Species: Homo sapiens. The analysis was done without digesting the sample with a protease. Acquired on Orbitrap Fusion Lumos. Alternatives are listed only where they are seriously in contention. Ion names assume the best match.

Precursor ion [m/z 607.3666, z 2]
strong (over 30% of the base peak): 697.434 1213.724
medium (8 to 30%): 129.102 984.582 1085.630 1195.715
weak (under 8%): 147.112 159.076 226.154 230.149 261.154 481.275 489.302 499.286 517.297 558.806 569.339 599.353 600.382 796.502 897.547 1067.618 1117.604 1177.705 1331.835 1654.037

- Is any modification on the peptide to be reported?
  No, nothing to report.

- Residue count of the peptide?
  Number of residues: 11.

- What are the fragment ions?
  147.11 = y1, 600.38 = y5, 697.43 = y6, 796.50 = y7, 897.55 = y8, 984.58 = y9, 1085.63 = y10, 230.15 = b2, 517.30 = b5, 1067.62 = b10, 129.10 = y1-H2O, 499.29 = b5-H2O, 489.30 = a5, 1213.72 = prec

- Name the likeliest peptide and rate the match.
  KTSTVPPSLRK, firm, 99%